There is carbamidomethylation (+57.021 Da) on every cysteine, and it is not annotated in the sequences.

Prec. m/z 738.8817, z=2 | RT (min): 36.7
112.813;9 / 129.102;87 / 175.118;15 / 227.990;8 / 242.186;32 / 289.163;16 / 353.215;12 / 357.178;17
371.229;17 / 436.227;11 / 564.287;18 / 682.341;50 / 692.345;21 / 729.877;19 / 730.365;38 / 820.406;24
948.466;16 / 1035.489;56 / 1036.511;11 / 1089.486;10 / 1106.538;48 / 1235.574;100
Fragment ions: y1 +R (175.118), y2 +N (289.163), y3 +F (436.227), y4 +Q (564.287), y5 +Q (692.345), y6 +Q (820.406), y7 +Q (948.466), y8 +S (1035.489), y9 +A (1106.538), y10 +E (1235.574), y11++ +K (682.341), b2 +LK (242.186), b3 +E (371.229), y9-NH3 (1089.486), b3-H2O (353.215), p-H2O++ (729.877), p-NH3++ (730.365)
Proposed peptide: LKEASQQQQFNR
How sure: firm
Could also be: none in contention
Modified residues: none | Molecular formula: C62H101N21O21 | Calculated monoisotopic mass: 1475.7481 Da | Precursor mass error: +0.5 ppm | Intensity explained: 79% | Measured neutral mass: 1475.749 Da

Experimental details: Digest: trypsin. The spectra come from Q Exactive HF, and fragmentation was by HCD.